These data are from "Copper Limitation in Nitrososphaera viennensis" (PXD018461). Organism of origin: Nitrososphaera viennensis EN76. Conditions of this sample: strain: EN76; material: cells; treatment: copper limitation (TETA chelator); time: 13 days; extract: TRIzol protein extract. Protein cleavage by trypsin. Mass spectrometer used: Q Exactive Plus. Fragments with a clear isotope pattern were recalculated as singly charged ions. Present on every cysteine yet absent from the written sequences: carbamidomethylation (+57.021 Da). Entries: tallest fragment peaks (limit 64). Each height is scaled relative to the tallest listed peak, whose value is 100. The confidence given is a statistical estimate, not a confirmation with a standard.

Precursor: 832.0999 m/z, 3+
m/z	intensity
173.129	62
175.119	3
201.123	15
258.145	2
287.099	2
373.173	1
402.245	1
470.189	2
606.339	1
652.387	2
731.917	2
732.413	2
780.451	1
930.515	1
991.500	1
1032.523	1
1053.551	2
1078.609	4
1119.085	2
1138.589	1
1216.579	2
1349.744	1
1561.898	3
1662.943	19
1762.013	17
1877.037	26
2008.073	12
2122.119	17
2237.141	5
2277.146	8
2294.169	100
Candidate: TVGDNMDVTVLRDGQLQHIQVR
Reliability: 0.99
PTMs: none; Elemental formula: C104H176N34O35S; Theoretical neutral mass: 2493.2758 Da; Mass error: +0.8 ppm; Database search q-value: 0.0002; Taxon: Nitrososphaera viennensis; Observed mass: 2493.278 Da
Peak identities:
- 175.119: y1
- 402.245: y3
- 652.387: y5
- 780.451: y6
- 1078.609: y9
- 1349.744: y11
- 731.917: y12 2+
- 1561.898: y13
- 1662.943: y14
- 1762.013: y15
- 1877.037: y16
- 2008.073: y17
- 2122.119: y18
- 2237.141: y19
- 1119.085: y19 2+
- 2294.169: y20
- 201.123: b2
- 258.145: b3
- 373.173: b4
- 930.515: y16-NH3 2+
- 2277.146: y20-NH3
- 1138.589: y20-H2O 2+
- 470.189: b5-NH3
- 173.129: a2
- 287.099: int GDN
- 732.413: y12 2+ iso1